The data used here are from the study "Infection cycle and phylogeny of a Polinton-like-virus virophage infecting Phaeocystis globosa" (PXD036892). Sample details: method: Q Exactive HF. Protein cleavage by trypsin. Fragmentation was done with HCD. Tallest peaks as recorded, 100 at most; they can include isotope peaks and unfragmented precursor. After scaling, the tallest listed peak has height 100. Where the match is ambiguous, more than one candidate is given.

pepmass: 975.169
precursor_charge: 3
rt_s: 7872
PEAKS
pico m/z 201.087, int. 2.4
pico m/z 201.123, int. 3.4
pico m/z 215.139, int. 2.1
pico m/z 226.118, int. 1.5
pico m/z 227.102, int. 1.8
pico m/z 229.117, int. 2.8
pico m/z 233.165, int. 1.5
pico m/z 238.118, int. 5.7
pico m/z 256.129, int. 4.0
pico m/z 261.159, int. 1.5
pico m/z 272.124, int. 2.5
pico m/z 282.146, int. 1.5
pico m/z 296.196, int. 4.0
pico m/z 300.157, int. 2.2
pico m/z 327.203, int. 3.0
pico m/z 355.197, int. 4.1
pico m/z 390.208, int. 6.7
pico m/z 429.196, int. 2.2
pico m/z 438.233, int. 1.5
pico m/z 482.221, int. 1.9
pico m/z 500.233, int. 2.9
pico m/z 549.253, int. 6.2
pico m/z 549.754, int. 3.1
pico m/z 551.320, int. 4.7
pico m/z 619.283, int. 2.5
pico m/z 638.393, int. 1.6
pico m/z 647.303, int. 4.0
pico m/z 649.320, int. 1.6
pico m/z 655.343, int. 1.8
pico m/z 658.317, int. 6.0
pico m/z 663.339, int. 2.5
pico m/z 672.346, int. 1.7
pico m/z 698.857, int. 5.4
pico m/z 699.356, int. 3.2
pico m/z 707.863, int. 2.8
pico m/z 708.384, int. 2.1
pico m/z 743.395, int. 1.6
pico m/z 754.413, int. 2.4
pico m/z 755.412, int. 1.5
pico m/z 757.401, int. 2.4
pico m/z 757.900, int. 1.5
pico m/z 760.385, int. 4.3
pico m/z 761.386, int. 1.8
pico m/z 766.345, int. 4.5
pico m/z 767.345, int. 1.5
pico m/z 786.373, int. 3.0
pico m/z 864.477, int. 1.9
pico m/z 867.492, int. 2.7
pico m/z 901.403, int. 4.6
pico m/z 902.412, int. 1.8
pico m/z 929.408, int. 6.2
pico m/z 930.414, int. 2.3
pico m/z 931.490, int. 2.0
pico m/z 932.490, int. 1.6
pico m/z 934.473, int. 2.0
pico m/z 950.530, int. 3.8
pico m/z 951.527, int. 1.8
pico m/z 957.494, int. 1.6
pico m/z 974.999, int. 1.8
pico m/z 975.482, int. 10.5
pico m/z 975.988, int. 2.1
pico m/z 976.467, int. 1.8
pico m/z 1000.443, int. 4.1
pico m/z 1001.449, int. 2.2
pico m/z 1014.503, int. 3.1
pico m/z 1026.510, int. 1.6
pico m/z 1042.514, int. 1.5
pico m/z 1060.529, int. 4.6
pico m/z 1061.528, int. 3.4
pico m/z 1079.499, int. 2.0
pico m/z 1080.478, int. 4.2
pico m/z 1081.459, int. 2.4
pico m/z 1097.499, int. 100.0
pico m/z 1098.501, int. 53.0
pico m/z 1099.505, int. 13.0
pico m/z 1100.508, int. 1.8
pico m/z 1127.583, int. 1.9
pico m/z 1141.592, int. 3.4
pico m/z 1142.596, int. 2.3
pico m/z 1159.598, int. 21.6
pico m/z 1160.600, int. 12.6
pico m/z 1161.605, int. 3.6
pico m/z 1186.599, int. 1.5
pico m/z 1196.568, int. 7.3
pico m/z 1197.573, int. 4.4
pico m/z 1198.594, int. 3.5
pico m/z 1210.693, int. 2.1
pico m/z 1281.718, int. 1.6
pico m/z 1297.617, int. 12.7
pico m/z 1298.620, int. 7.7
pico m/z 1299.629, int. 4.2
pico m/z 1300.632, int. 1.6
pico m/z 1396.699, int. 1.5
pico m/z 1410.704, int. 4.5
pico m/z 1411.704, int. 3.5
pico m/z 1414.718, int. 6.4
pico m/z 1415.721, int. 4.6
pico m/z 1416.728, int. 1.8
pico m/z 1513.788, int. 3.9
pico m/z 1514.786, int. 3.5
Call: EVAEAFLGKDVPSAVITVPAYFNDSQR (0.99)
Modifications: none; Elemental formula: C132H203N33O42; Theoretical neutral mass: 2922.4763 Da; Intensity explained: 81%; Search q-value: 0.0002
Ion assignments: 390.208 y3; 619.283 y5; 766.345 y6; 929.408 y7; 1000.443 y8; 1097.499 y9; 549.253 y9^2; 1196.568 y10; 1297.617 y11; 649.320 y11^2; 1410.704 y12; 229.117 b2; 300.157 b3; 429.196 b4; 500.233 b5; 647.303 b6; 760.385 b7; 1060.529 b10; 1159.598 b11; 672.346 b13^2; 1414.718 b14; 707.863 b14^2; 1513.788 b15; 757.401 b15^2; 1079.499 y9-H2O; 1080.478 y9-NH3; 282.146 b3-H2O; 482.221 b5-H2O; 1042.514 b10-H2O; 1141.592 b11-H2O; 663.339 b13-H2O^2; 1396.699 b14-H2O; 698.857 b14-H2O^2; 201.123 a2; 201.087 int AE; 215.139 int IT; 233.165 int FL-CO; 238.118 int PSA-H2O; 256.129 int PSA; 261.159 int FL; 272.124 int AEA; 355.197 int VPSA; 549.754 y9^2 M+1; 699.356 b14-H2O^2 M+1; 757.900 b15^2 M+1; 761.386 b7 M+1; 767.345 y6 M+1; 930.414 y7 M+1; 1001.449 y8 M+1; 1061.528 b10 M+1; 1098.501 y9 M+1; 1099.505 y9 M+2; 1100.508 y9 M+3; 1142.596 b11-H2O M+1; 1160.600 b11 M+1; 1161.605 b11 M+2; 1197.573 y10 M+1; 1298.620 y11 M+1; 1299.629 y11 M+2; 1300.632 y11 M+3; 1411.704 y12 M+1; 1415.721 b14 M+1; 1416.728 b14 M+2; 1514.786 b15 M+1